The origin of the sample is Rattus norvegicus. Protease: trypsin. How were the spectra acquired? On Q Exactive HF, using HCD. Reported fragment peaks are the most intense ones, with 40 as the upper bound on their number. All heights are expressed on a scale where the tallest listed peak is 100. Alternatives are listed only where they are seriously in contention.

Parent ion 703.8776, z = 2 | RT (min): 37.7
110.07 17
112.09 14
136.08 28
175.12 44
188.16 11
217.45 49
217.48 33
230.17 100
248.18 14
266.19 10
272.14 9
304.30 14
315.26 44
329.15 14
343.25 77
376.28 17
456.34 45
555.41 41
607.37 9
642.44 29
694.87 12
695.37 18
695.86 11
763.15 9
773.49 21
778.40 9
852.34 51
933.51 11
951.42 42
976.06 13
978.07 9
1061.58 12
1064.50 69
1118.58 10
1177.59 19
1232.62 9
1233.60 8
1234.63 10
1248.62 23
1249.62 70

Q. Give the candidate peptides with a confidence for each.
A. [TMT6plex]-LLVSMC[Carbamidomethyl]QGNR
Chance of being right: 99%

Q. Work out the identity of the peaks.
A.
175.12  y1 +R
852.34  y7
951.42  y8 +V
1064.50  y9 +L
343.25  b1 +[TMT6plex]-L
456.34  b2 +L
555.41  b3 +V
642.44  b4 +S
773.49  b5 +M
933.51  b6 +C[Carbamidomethyl]
1061.58  b7 +Q
1118.58  b8 +G
272.14  y2-17
329.15  y3-17
315.26  a1
694.87  p-18^2
695.37  p-17^2
112.09  immonium R-17
230.17  tag ion

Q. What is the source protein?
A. Annexin (Anxa7, F7F6D1), residues 331 to 340.

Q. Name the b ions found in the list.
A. b1, b2, b3, b4, b5, b6, b7 and b8.

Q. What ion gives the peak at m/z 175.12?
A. Identity of m/z 175.12: y1 - the last residue (R), charge 1+.

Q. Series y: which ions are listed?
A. y1, y7, y8 and y9.